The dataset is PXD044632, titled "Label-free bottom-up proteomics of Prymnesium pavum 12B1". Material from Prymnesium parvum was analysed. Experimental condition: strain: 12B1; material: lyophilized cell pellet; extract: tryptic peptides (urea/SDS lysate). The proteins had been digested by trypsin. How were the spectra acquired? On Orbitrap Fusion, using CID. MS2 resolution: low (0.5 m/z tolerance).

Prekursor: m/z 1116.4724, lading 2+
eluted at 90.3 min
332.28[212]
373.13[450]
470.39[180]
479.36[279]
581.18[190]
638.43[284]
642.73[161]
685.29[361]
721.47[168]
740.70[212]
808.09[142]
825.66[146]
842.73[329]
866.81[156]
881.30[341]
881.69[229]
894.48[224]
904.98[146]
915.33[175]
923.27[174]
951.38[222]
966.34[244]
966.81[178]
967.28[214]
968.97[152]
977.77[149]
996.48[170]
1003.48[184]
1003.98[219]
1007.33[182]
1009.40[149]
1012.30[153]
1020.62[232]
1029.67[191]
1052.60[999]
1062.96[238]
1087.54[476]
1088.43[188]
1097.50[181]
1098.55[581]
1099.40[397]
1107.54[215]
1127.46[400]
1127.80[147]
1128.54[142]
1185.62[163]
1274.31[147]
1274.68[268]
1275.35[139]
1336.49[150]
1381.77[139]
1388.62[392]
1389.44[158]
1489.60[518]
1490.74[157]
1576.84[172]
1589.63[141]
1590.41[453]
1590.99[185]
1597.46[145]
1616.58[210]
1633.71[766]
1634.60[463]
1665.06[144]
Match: EPPFQGSTNFDMC[Carbamidomethyl]NGAFGQK
Probability: 0.99
Lower-ranked matches: nothing close
Chemical formula: C96H138N26O32S2; Theoretical neutral mass: 2230.9412 Da; Matched intensity: 35%; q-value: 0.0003; Source protein: Uncharacterized protein (AB1Y20_016063, A0AB34K369); Location: 139-158; Species: Prymnesium parvum; Residues whose order the peaks leave open: E1-P2, P3-Q5, N14-A16, G18-K20
Ion assignments: 1633.71 -> y15, 1489.60 -> y13, 1087.54 -> b10-H2O, 1634.60 -> y15 13C, 1127.46 -> y10, 1388.62 -> y12, 881.30 -> y8, 479.36 -> y4, 1274.68 -> y11, 1107.54 -> p-H2O++, 332.28 -> y3, 581.18 -> b5-H2O, 1088.43 -> b10-H2O 13C, 1003.48 -> y18++, 1576.84 -> y14, 721.47 -> y7, 1389.44 -> y12 13C, 1490.74 -> y13 13C, 1012.30 -> y9